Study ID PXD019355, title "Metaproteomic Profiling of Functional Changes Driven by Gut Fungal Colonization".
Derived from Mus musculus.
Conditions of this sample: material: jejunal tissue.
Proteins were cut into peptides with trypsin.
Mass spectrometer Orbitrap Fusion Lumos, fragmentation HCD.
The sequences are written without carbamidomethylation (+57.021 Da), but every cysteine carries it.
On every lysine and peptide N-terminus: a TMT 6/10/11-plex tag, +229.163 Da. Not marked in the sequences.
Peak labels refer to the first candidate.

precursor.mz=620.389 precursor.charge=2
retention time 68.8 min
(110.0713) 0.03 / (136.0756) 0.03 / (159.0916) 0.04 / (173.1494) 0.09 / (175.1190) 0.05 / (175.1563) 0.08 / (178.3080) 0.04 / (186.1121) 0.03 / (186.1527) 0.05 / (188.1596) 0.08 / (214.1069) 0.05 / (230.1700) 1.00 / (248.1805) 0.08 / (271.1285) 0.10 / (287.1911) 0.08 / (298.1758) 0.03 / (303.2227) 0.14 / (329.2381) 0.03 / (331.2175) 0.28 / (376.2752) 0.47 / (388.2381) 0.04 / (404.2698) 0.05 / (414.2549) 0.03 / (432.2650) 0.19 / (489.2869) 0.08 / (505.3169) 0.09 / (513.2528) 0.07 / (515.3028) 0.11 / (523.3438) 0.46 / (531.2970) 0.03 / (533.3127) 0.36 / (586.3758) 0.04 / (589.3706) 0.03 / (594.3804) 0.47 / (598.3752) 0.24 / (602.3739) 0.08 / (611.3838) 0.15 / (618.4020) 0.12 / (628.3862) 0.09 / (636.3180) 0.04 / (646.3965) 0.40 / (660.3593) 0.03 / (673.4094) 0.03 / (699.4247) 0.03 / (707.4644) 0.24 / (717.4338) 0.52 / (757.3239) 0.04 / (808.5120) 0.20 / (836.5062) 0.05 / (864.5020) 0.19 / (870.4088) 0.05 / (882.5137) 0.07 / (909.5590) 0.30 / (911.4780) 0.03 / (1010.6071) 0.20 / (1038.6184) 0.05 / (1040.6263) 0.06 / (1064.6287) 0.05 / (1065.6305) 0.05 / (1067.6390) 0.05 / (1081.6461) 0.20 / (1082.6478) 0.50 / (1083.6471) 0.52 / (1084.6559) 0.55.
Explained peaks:
m/z 230.1700: cleaved tag
m/z 303.2227: a_1
m/z 331.2175: b_1
m/z 376.2752: y_1
m/z 404.2698: a_2
m/z 414.2549: b_2-18
m/z 432.2650: b_2
m/z 505.3169: a_3
m/z 515.3028: b_3-18
m/z 523.3438: y_2
m/z 533.3127: b_3
m/z 594.3804: y_3
m/z 611.3838: p-18(2+)
m/z 618.4020: a_4
m/z 628.3862: b_4-18
m/z 646.3965: b_4
m/z 699.4247: b_5-18
m/z 707.4644: y_4
m/z 717.4338: b_5
m/z 808.5120: y_5
m/z 836.5062: a_6
m/z 864.5020: b_6
m/z 909.5590: y_6
Top hit: TTTLAFK
How sure: confident
PTMs: only the fixed ones
Elemental formula: C52[13C]8H100N10[15N]2O15
Theoretical neutral mass: 1238.7640 Da
Intensity explained: 60%
Bonds covered: 6 of 6
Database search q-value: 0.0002
Measured neutral mass: 1238.763 Da
Cleavage: one end was not made by the enzyme